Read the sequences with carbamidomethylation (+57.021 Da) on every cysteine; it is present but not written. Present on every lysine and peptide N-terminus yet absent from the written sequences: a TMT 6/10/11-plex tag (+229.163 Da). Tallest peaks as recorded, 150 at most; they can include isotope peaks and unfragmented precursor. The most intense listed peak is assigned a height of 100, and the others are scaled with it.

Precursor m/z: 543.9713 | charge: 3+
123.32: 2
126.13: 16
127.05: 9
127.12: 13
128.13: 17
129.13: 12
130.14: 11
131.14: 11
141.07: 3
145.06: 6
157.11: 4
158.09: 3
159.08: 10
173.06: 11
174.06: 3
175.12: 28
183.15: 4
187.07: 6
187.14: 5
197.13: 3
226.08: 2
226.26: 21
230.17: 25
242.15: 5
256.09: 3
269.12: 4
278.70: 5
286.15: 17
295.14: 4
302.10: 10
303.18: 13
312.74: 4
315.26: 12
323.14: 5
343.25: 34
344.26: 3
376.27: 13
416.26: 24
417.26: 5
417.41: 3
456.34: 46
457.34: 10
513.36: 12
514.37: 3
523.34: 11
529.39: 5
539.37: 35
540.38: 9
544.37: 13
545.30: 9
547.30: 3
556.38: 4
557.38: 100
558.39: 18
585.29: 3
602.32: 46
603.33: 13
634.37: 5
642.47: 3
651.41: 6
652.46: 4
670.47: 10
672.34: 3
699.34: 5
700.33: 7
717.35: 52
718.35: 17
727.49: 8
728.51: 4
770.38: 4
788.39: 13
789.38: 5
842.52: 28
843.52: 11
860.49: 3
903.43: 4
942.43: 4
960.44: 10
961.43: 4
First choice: LLTIGDAN[+0.9840]GEIQR
Probability correct: 99%
Modifications: deamidation on N8; Elemental formula: C67[13C]4H121N18[15N]O24; Calculated mass: 1628.8936 Da; Intensity explained: 81%; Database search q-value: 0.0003; Protein's organism: Homo sapiens; Neutral mass: 1628.892 Da
Peak identities: 126.13 is tag reporter | 127.12 is tag reporter | 128.13 is tag reporter | 129.13 is tag reporter | 130.14 is tag reporter | 131.14 is tag reporter | 145.06 is internal GD-CO | 157.11 is y(1)-H2O | 158.09 is y(1)-NH3 | 159.08 is internal DA-CO | 173.06 is internal GD | 174.06 is internal GD iso1 | 175.12 is y(1) | 187.07 is internal DA | 230.17 is tag ion | 242.15 is internal IQ | 286.15 is y(2)-NH3 | 302.10 is internal DAN[+0.9840] | 303.18 is y(2) | 315.26 is a(1) | 343.25 is b(1) | 344.26 is b(1) iso1 | 416.26 is y(3) | 417.26 is y(3) iso1 | 456.34 is b(2) | 457.34 is b(2) iso1 | 529.39 is a(3) | 539.37 is b(3)-H2O | 540.38 is b(3)-H2O iso1 | 557.38 is b(3) | 558.39 is b(3) iso1 | 602.32 is y(5) | 603.33 is y(5) iso1 | 642.47 is a(4) | 652.46 is b(4)-H2O | 670.47 is b(4) | 699.34 is y(6)-H2O | 700.33 is y(6)-NH3 | 717.35 is y(6) | 718.35 is y(6) iso1 | 727.49 is b(5) | 770.38 is y(7)-H2O | 788.39 is y(7) | 842.52 is b(6) | 843.52 is b(6) iso1 | 942.43 is y(9)-H2O | 960.44 is y(9) | 961.43 is y(9) iso1

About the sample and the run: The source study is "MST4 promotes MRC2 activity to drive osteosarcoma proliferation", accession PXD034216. The sample under study is from Homo sapiens. Sample details: strain: SaOS-2; material: osteosarcoma cells; tmt mix: MST4 overexpression and empty vector control, three replicates each. Digestion was done with trypsin. The instrument was Orbitrap Fusion, and the fragmentation method was HCD.